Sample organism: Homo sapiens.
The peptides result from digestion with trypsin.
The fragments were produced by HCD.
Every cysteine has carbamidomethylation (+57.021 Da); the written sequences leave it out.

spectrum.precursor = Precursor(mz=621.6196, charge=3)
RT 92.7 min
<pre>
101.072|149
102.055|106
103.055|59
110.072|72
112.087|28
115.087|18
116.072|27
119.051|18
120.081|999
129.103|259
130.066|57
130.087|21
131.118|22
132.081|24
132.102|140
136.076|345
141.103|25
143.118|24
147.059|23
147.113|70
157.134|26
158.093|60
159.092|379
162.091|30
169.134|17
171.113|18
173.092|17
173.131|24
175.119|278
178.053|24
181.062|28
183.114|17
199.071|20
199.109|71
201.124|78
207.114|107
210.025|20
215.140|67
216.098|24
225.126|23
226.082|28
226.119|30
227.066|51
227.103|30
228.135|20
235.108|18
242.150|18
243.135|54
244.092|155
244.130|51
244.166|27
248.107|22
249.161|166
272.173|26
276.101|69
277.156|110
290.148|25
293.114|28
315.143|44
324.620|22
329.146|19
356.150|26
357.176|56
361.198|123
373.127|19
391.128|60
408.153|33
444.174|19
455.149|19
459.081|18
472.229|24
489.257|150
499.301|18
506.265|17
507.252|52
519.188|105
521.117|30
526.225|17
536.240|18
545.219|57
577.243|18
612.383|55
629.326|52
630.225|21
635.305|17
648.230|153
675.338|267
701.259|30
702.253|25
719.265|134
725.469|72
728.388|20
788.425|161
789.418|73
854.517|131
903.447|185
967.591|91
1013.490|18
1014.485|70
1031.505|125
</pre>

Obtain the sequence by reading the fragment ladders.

In neutral form, the 3+ precursor at m/z 621.6196 has a mass of 1861.837 Da.

y fragments, read from the C-terminus, starting with one water and one proton (19.018):
y1 175.119: +156.101 = R
y2 361.198: +186.079 = W
y3 489.257: +128.059 = Q
y4 675.338: +186.081 = W
y5 788.425: +113.087 = L/I
y6 903.447: +115.022 = D
y7 1031.505: +128.058 = Q
Step from the last y ion to MH+: 831.34 = a gap of unknown composition

Take a proton (1.007) as the start and read the b series from the N-terminus:
b2 276.101: +275.094 = maybe M(+15.99) + Q; order not shown
b3 391.128: +115.027 = D
b4 519.188: +128.060 = Q
b5 648.230: +129.042 = E
b6 719.265: +71.035 = A

Joining the ladders at b 719.265 and y 1031.505: 113.08 = L/I

Reading, N- to C-terminus: (275.094 Da)DQEALQDLWQWR (unresolved stretches are given as masses). Read L as L or I.

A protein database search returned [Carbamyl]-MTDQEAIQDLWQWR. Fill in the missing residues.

Gap 275.094 -> [Carbamyl]-MT (275.094)
Peptide mass: 1861.842 Da (calculated).

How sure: high, 99%
Fragment matches: 159.092 -> W immonium, 175.119 -> y1, 675.338 -> y4, 903.447 -> y6, 788.425 -> y5, 648.230 -> b5, 489.257 -> y3, 101.072 -> Q immonium, 719.265 -> b6, 1031.505 -> y7, 361.198 -> y2, 102.055 -> E immonium, 519.188 -> b4, 1014.485 -> y7-NH3, 276.101 -> b2, 391.128 -> b3, 158.093 -> y1-NH3, 357.176 -> IQD internal, 507.252 -> y7-H2O 2+, 701.259 -> b6-H2O, 112.087 -> R-NH3 immonium, 472.229 -> y3-NH3, 147.059 -> a1, 248.107 -> a2, 630.225 -> b5-H2O, 444.174 -> DQEA internal, 329.146 -> QEA internal, 1013.490 -> y7-H2O
Likely also present: LYIELLNLPR, charge 2, m/z 622.37; its peaks: 272.173 -> y2, 277.156 -> b2, 499.301 -> y4, 612.383 -> y5, 725.469 -> y6, 967.591 -> y8